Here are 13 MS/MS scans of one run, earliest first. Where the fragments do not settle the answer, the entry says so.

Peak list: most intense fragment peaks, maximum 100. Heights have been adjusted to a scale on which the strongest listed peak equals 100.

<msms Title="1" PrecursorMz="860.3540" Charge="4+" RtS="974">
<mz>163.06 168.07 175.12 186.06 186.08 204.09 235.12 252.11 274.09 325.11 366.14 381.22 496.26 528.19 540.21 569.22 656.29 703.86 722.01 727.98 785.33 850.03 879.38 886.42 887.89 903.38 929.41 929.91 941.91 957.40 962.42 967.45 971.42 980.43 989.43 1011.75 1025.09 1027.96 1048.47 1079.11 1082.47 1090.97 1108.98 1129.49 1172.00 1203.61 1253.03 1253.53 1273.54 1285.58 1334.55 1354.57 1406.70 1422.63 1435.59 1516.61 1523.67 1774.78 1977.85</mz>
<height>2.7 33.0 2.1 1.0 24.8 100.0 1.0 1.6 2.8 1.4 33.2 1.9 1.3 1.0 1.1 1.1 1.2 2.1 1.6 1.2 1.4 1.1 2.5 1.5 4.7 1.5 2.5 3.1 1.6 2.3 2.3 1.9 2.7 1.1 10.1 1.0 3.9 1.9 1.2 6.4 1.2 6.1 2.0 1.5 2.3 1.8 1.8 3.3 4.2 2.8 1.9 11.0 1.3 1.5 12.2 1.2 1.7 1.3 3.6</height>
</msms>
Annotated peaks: y_1 +R at 175.12 | y_4 +PSH at 496.26 | y_5 +C[Carbamidomethyl] at 656.29 | y_6 +E at 785.33 | y_11 at 1285.58 | y_12 +H at 1422.63 | y_13 +T at 1523.67 | b_2 +NH at 252.11 | HexNAc-2H2O oxonium at 168.07 | HexNAc-H2O oxonium at 186.08 | HexNAc oxonium at 204.09 | HexHexNAc oxonium at 366.14 | Hex2HexNAc oxonium at 528.19 | Y0^2+ at 887.89 | Y1^2+ at 989.43 | Y2^2+ at 1090.97 | Y3^2+ at 1172.00 | Y4^2+ at 1253.03 | Y0 at 1774.78 | Y1 at 1977.85 | Y4^2+ isotope at 1253.53
Top candidate: N[Glycan:HexNAc5Hex4]HTHGAC[Carbamidomethyl]LVEC[Carbamidomethyl]PSHR, good

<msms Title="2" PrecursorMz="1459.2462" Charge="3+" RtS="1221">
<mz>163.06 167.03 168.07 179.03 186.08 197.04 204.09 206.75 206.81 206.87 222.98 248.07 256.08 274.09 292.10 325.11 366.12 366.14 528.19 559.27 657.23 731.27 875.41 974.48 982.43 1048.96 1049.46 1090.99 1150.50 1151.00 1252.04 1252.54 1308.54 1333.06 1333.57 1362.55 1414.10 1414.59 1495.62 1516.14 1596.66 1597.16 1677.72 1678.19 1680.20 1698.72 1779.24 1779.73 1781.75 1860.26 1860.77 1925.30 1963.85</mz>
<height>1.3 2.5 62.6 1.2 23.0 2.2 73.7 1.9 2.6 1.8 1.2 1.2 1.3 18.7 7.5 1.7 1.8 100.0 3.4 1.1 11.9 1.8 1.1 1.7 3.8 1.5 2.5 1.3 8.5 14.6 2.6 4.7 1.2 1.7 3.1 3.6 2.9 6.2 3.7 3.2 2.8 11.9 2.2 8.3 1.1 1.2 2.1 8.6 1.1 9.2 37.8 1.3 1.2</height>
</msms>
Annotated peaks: y_5 at 559.27 | y_7 +C[Carbamidomethyl]R at 875.41 | y_8 +V at 974.48 | b_2 +SC[Carbamidomethyl] at 248.07 | HexNAc-2H2O oxonium at 168.07 | HexNAc-H2O oxonium at 186.08 | HexNAc oxonium at 204.09 | NeuAc-H2O oxonium at 274.09 | NeuAc oxonium at 292.10 | HexHexNAc oxonium at 366.14 | Hex2HexNAc oxonium at 528.19 | HexHexNAcNeuAc oxonium at 657.23 | Y0^2+ at 1048.96 | Y1^2+ at 1150.50 | Y2^2+ at 1252.04 | Y3^2+ at 1333.06 | Y4^2+ at 1414.10 | Y0^2+ isotope at 1049.46 | Y1^2+ isotope at 1151.00 | Y2^2+ isotope at 1252.54 | Y3^2+ isotope at 1333.57 | Y4^2+ isotope at 1414.59
Top candidate: SC[Carbamidomethyl]VC[Carbamidomethyl]TN[Glycan:HexNAc5Hex6NeuAc1]SSQVVC[Carbamidomethyl]RPEEGK, good

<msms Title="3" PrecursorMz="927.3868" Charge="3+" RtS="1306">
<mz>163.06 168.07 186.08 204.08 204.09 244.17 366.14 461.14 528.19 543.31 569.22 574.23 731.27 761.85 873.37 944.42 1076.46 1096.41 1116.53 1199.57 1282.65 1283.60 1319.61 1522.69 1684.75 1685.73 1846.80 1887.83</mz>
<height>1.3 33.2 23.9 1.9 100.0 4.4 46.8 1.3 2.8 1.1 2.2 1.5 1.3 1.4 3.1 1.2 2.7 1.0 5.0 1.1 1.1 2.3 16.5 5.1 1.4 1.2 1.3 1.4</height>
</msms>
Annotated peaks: y_2 +PK at 244.17 | y_5 +LAD at 543.31 | b_4 at 461.14 | b_5 +I at 574.23 | b_8 +LAD at 873.37 | HexNAc-2H2O oxonium at 168.07 | HexNAc-H2O oxonium at 186.08 | HexNAc oxonium at 204.09 | HexHexNAc oxonium at 366.14 | Hex2HexNAc oxonium at 528.19 | Y2^2+ at 761.85 | Y0 at 1116.53 | Y1 at 1319.61 | Y2 at 1522.69 | Y3 at 1684.75 | Y4 at 1846.80
Top candidate: N[Glycan:HexNAc5Hex4]EC[Carbamidomethyl]GILADPK, good

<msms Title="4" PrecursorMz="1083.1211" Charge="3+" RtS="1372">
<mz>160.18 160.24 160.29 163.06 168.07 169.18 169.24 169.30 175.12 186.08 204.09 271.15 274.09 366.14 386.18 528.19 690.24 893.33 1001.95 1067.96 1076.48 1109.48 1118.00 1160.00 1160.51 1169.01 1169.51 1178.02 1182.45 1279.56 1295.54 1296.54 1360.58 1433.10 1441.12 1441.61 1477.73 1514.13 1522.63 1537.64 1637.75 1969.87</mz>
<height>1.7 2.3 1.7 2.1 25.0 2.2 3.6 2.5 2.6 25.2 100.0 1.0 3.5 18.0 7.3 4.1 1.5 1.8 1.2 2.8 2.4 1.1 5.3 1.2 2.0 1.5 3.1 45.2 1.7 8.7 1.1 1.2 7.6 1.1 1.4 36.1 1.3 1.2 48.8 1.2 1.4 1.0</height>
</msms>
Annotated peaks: y_1 +R at 175.12 | b_2 +RN at 271.15 | b_3 +D at 386.18 | b_10 at 1182.45 | b_11 +I at 1295.54 | b_13 +QN at 1537.64 | HexNAc-2H2O oxonium at 168.07 | HexNAc-H2O oxonium at 186.08 | HexNAc oxonium at 204.09 | HexHexNAc oxonium at 366.14 | Hex2HexNAc oxonium at 528.19 | Y0^2+ at 1076.48 | Y1^2+ at 1178.02 | Y2^2+ at 1279.56 | Y3^2+ at 1360.58 | Y4^2+ at 1441.61 | Y5^2+ at 1522.63 | b_11 isotope at 1296.54
Top candidate: RNDAGSYEC[Carbamidomethyl]EIQNPASAN[Glycan:HexNAc3Hex3]R, good

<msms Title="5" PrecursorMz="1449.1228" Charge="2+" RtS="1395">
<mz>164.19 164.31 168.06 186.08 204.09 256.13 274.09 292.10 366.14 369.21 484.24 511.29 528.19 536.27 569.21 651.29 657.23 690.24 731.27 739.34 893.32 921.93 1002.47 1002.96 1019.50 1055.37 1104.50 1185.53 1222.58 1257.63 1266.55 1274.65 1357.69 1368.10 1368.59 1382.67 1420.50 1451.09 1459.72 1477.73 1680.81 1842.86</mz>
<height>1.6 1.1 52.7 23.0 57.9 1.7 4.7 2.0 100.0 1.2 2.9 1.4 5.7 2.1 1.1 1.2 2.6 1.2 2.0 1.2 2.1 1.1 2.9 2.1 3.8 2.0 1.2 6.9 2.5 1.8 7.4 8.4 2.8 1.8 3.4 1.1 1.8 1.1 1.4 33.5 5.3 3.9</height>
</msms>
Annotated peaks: y_5 at 536.27 | y_6 +D at 651.29 | y_10 at 1019.50 | b_6 at 511.29 | y_10-NH3 at 1002.47 | HexNAc-2H2O oxonium at 168.06 | HexNAc-H2O oxonium at 186.08 | HexNAc oxonium at 204.09 | HexHexNAc oxonium at 366.14 | Hex2HexNAc oxonium at 528.19 | Y3^2+ at 921.93 | Y4^2+ at 1002.96 | Y0 at 1274.65 | Y1 at 1477.73 | Y2 at 1680.81 | Y3 at 1842.86 | int(PSA) at 256.13 | int(AIPS) at 369.21 | int(PSALD) at 484.24
Top candidate: AAIPSALDTNSSK plus an N-glycan near 1623 Da; its composition is open, good

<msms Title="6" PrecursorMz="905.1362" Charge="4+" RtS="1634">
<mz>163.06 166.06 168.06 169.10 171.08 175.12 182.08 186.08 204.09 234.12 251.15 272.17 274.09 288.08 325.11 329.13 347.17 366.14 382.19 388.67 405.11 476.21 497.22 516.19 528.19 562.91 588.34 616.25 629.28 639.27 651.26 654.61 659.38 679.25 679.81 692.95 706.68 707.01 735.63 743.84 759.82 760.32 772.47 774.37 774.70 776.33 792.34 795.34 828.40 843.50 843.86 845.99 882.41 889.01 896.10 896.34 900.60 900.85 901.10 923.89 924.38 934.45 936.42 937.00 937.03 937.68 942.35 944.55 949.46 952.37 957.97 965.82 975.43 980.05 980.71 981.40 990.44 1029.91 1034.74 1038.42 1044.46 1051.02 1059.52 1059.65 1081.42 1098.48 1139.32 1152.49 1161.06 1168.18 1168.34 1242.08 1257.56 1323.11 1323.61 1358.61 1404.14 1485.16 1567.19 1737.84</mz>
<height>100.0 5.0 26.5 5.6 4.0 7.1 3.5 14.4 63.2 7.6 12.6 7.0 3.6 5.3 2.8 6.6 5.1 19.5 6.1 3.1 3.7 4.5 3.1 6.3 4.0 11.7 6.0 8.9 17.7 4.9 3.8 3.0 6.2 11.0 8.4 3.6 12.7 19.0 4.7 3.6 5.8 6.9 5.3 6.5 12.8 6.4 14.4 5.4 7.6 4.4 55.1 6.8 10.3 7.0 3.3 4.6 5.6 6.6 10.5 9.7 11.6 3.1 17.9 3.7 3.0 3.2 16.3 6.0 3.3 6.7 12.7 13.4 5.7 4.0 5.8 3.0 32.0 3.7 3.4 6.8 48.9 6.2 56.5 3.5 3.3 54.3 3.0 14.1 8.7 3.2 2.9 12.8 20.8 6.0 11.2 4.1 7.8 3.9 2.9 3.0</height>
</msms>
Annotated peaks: y_1 +R at 175.12 | y_2 +P at 272.17 | y_5 +TSK at 588.34 | y_6 +A at 659.38 | y_7 +L at 772.47 | y_8 +A at 843.50 | y_9 +T at 944.55 | b_2 +IH at 251.15 | b_3 +M at 382.19 | b_4 +D at 497.22 | b_5^2+ +C[Carbamidomethyl] at 329.13 | HexNAc-2H2O oxonium at 168.06 | HexNAc-H2O oxonium at 186.08 | HexNAc oxonium at 204.09 | HexHexNAc oxonium at 366.14 | Hex2HexNAc oxonium at 528.19 | Y1^3+ at 706.68 | Y2^3+ at 774.37 | Y3^3+ at 828.40 | Y4^3+ at 882.41 | Y5^3+ at 936.42 | Y0^2+ at 957.97 | Y1^2+ at 1059.52 | Y2^2+ at 1161.06 | Y3^2+ at 1242.08 | Y4^2+ at 1323.11 | Y5^2+ at 1404.14 | Y1^3+ isotope at 707.01 | Y2^3+ isotope at 774.70 | Y4^2+ isotope at 1323.61
Top candidate: IHMDC[Carbamidomethyl]SN[Glycan:HexNAc2Hex8]LTALATSKPR, good

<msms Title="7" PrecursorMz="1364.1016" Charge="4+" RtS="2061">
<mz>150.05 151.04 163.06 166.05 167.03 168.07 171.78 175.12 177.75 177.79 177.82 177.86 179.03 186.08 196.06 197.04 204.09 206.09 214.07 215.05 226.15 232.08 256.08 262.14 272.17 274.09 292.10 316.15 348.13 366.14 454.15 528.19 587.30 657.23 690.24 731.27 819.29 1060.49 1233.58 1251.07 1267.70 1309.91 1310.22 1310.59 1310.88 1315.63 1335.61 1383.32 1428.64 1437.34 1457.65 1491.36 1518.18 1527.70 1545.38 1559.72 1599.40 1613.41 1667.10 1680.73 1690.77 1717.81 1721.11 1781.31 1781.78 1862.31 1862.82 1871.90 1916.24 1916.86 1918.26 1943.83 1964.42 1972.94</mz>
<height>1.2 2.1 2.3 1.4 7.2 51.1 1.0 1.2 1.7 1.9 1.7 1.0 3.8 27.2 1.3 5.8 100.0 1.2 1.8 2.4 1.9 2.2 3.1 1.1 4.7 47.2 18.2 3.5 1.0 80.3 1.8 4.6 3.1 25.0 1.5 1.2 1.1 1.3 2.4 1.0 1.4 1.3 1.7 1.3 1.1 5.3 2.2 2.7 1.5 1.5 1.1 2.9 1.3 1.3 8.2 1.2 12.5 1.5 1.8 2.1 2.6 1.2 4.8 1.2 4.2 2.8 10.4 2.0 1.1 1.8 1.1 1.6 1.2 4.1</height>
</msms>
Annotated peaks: y_2 +DK at 262.14 | y_5 +PVE at 587.30 | b_3 +SDL at 316.15 | b_13 at 1428.64 | b_14 +V at 1527.70 | b_15 +Y at 1690.77 | b_17 +PE at 1916.86 | HexNAc-2H2O oxonium at 168.07 | HexNAc-H2O oxonium at 186.08 | HexNAc oxonium at 204.09 | NeuAc-H2O oxonium at 274.09 | NeuAc oxonium at 292.10 | HexHexNAc oxonium at 366.14 | Hex2HexNAc oxonium at 528.19 | HexHexNAcNeuAc oxonium at 657.23 | Y1^3+ at 1315.63 | Y2^3+ at 1383.32 | Y3^3+ at 1437.34 | Y4^3+ at 1491.36 | Y5^3+ at 1545.38 | Y1^2+ at 1972.94 | int(PK) at 226.15
Top candidate: SDLVNEEATGQFHVYPELPKPSISSN[Glycan:HexNAc3Hex5NeuAc1]NSNPVEDK as its M+1 isotope, good

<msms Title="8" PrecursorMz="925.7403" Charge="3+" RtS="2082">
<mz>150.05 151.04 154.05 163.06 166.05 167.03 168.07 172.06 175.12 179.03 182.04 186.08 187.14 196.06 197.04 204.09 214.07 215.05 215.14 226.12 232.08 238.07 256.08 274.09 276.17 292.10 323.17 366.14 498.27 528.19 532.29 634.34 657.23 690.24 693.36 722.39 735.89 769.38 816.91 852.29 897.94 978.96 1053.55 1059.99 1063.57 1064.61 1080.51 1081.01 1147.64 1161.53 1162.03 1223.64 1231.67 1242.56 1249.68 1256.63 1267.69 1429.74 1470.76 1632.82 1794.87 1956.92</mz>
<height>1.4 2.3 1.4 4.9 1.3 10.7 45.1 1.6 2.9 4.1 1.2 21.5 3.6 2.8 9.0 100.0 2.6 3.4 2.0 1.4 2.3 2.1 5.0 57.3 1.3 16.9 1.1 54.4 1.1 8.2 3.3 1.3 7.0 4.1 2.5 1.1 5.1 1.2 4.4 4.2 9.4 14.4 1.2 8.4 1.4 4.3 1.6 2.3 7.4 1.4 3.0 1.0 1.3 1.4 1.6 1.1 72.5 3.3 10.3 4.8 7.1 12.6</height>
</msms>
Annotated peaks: y_1 +R at 175.12 | y_2 +T at 276.17 | b_2 +TL at 215.14 | a_2 at 187.14 | HexNAc-2H2O oxonium at 168.07 | HexNAc-H2O oxonium at 186.08 | HexNAc oxonium at 204.09 | NeuAc-H2O oxonium at 274.09 | NeuAc oxonium at 292.10 | HexHexNAc oxonium at 366.14 | Hex2HexNAc oxonium at 528.19 | Y1^2+ at 634.34 | HexHexNAcNeuAc oxonium at 657.23 | Y2^2+ at 735.89 | Y3^2+ at 816.91 | Y4^2+ at 897.94 | Y5^2+ at 978.96 | Y0 at 1064.61 | Y1 at 1267.69 | Y2 at 1470.76 | Y3 at 1632.82 | Y4 at 1794.87 | Y5 at 1956.92
Top candidate: TLTLFN[Glycan:HexNAc3Hex5NeuAc1]VTR, good

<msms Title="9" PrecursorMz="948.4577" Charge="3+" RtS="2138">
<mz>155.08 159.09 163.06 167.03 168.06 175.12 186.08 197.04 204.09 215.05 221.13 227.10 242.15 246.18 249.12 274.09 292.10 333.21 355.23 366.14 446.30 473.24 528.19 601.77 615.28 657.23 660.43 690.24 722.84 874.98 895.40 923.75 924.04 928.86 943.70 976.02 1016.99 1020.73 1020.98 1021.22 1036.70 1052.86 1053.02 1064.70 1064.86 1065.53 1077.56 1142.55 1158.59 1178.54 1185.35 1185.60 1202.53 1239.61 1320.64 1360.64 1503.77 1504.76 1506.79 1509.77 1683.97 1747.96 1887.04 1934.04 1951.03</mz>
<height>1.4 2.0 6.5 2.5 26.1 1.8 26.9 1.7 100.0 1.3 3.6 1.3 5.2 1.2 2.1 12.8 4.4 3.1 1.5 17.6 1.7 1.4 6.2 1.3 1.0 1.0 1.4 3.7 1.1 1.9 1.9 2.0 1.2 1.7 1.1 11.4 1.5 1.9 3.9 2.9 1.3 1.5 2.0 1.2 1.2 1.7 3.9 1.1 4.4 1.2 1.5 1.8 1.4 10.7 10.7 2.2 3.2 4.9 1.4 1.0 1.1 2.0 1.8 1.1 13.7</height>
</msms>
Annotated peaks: y_2 +VK at 246.18 | y_3 +S at 333.21 | y_4 +L at 446.30 | y_6 +TL at 660.43 | b_2 +LQ at 242.15 | b_3 +L at 355.23 | HexNAc-2H2O oxonium at 168.06 | HexNAc-H2O oxonium at 186.08 | HexNAc oxonium at 204.09 | HexHexNAc oxonium at 366.14 | Hex2HexNAc oxonium at 528.19 | Y1^2+ at 976.02 | Y2^2+ at 1077.56 | Y3^2+ at 1158.59 | Y4^2+ at 1239.61 | Y5^2+ at 1320.64 | Y0 at 1747.96 | Y1 at 1951.03
Top candidate: LQLSNGNM[Oxidation]TLTLLSVK, glycosylated (about 1095 Da of glycan, composition uncertain), good

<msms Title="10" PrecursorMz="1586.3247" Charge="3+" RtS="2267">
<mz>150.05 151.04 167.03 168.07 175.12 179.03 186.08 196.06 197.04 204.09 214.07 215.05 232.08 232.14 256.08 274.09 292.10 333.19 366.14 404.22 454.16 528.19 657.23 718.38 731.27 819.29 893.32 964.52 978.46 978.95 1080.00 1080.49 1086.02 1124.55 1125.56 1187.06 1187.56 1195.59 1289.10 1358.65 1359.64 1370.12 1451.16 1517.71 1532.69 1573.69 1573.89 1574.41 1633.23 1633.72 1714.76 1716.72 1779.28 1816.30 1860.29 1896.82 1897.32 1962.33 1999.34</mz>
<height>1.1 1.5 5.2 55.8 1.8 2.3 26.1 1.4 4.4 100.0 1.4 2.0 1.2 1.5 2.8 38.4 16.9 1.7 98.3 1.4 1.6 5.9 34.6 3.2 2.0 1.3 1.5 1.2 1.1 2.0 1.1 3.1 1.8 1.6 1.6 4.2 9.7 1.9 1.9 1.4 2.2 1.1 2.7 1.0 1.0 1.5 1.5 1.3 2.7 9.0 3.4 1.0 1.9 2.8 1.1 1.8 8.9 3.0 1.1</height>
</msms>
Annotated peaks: none
Top candidate: none found

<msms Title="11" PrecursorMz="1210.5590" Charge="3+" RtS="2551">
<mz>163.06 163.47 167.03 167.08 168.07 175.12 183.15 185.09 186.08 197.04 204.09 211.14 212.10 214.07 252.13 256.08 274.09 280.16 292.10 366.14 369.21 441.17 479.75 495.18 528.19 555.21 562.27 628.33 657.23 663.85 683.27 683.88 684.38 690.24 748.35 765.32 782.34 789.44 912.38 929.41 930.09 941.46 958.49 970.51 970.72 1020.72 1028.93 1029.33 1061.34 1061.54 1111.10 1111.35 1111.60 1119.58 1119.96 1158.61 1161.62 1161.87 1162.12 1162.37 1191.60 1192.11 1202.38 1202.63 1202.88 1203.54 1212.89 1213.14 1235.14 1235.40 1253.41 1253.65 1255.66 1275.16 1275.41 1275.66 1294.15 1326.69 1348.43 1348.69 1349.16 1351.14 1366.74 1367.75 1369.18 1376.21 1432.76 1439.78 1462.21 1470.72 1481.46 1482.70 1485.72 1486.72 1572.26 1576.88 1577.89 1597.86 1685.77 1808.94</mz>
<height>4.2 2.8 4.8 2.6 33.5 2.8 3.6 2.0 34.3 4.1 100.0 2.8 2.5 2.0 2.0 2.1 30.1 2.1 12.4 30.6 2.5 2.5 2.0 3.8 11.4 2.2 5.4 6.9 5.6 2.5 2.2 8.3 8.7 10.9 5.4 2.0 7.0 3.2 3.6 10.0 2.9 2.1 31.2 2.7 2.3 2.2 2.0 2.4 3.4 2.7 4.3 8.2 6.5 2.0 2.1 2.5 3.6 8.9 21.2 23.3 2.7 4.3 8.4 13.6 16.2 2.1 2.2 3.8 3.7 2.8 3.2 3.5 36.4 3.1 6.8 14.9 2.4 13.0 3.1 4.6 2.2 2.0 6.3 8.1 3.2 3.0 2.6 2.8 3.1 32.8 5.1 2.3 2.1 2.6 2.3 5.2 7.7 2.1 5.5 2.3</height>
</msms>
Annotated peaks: y_1 +R at 175.12 | y_5 at 562.27 | y_6 +W at 748.35 | y_8 +PI at 958.49 | y_8^2+ at 479.75 | y_10 +SI at 1158.61 | y_11 +P at 1255.66 | y_11^2+ at 628.33 | y_12 +A at 1326.69 | y_12^2+ at 663.85 | y_13 +L at 1439.78 | y_17 at 1808.94 | b_2 +NP at 212.10 | b_5 +NND at 555.21 | b_6 +Q at 683.27 | b_7 +V at 782.34 | b_8 +F at 929.41 | b_14 at 1482.70 | y_8-NH3 at 941.46 | b_7-NH3 at 765.32 | b_8-NH3 at 912.38 | HexNAc-2H2O oxonium at 168.07 | HexNAc-H2O oxonium at 186.08 | HexNAc oxonium at 204.09 | HexHexNAc oxonium at 366.14 | Hex2HexNAc oxonium at 528.19 | Y0^2+ at 1369.18 | Y1^2+ at 1470.72 | Y2^2+ at 1572.26 | int(PS-H2O) at 167.08 | int(IP-CO) at 183.15 | int(PS) at 185.09 | int(IP) at 211.14 | int(LAPS) at 369.21 | int(PNND) at 441.17
Top candidate: NPNNDQVFPNGTLAPSIPIWGGSWR, glycosylated (about 892 Da of glycan, composition uncertain), good

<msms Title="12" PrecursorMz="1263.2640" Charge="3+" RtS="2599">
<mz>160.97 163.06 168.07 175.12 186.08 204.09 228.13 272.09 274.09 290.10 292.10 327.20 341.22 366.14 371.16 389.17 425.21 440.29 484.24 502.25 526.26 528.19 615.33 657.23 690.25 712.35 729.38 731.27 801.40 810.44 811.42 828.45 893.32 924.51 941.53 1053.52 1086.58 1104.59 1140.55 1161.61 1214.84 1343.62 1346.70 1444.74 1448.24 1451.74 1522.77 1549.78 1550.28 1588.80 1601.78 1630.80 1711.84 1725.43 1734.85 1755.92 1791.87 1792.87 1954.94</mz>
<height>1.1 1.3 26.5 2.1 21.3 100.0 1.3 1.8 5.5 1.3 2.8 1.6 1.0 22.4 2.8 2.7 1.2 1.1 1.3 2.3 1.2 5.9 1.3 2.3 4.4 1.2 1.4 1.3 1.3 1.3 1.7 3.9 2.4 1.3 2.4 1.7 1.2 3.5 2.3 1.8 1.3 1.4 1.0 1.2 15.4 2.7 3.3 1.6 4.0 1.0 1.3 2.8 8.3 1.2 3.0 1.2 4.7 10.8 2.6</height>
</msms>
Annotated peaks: y_1 +R at 175.12 | y_3 +SY at 425.21 | y_4 +T at 526.26 | y_15 at 1588.80 | b_3 +SDS at 290.10 | b_4 +V at 389.17 | b_5 +I at 502.25 | b_6 +L at 615.33 | b_7 +N at 729.38 | b_8 +V at 828.45 | b_9 +L at 941.53 | b_10 +Y at 1104.59 | b_11 +G at 1161.61 | b_14 +PDA at 1444.74 | b_17 +PTI at 1755.92 | b_3-H2O at 272.09 | b_4-H2O at 371.16 | b_5-H2O at 484.24 | b_7-NH3 at 712.35 | b_8-H2O at 810.44 | b_8-NH3 at 811.42 | b_9-NH3 at 924.51 | b_10-H2O at 1086.58 | HexNAc-2H2O oxonium at 168.07 | HexNAc-H2O oxonium at 186.08 | HexNAc oxonium at 204.09 | HexHexNAc oxonium at 366.14 | Hex2HexNAc oxonium at 528.19 | Y0^2+ at 1346.70 | Y1^2+ at 1448.24 | Y2^2+ at 1549.78 | Y3^2+ at 1630.80 | Y4^2+ at 1711.84 | Y5^2+ at 1792.87 | int(LN) at 228.13 | int(LNV) at 327.20 | int(ILN) at 341.22 | int(VILN) at 440.29 | Y2^2+ isotope at 1550.28
Top candidate: SDSVILNVLYGPDAPTISPLNTSYR plus an N-glycan near 1095 Da; its composition is open, good

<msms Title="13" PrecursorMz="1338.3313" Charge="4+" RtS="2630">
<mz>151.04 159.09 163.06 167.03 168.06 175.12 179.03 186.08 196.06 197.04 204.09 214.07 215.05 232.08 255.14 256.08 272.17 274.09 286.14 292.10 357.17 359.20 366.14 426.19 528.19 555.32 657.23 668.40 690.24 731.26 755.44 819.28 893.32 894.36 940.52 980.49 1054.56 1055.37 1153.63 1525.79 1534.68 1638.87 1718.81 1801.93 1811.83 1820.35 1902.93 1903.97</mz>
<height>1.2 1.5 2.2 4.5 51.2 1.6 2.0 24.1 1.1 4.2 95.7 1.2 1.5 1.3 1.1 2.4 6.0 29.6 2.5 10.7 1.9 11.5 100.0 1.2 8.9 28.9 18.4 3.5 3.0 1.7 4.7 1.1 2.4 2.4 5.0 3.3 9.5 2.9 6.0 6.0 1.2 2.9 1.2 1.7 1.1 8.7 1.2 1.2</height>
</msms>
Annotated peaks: y_1 +R at 175.12 | y_2 +P at 272.17 | y_3 +S at 359.20 | y_5 +PV at 555.32 | y_6 +L at 668.40 | y_7 +S at 755.44 | y_9 +GQ at 940.52 | y_10 +N at 1054.56 | y_11 +V at 1153.63 | y_13 +WW at 1525.79 | y_14 +L at 1638.87 | y_15 +Y at 1801.93 | b_3 +DAV at 286.14 | b_4 +A at 357.17 | b_8 at 894.36 | y_2-NH3 at 255.14 | HexNAc-2H2O oxonium at 168.06 | HexNAc-H2O oxonium at 186.08 | HexNAc oxonium at 204.09 | NeuAc-H2O oxonium at 274.09 | NeuAc oxonium at 292.10 | HexHexNAc oxonium at 366.14 | Hex2HexNAc oxonium at 528.19 | HexHexNAcNeuAc oxonium at 657.23 | Y0^2+ at 1718.81 | Y1^2+ at 1820.35 | int(PEAQ) at 426.19 | imm. W at 159.09
Top candidate: DAVAFTC[Carbamidomethyl]EPEAQN[Glycan:HexNAc4Hex5NeuAc1]TTYLWWVNGQSLPVSPR, good

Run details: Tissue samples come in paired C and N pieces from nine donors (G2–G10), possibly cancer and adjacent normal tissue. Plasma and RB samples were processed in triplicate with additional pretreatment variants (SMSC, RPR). The protease used was trypsin. Fragmented by HCD.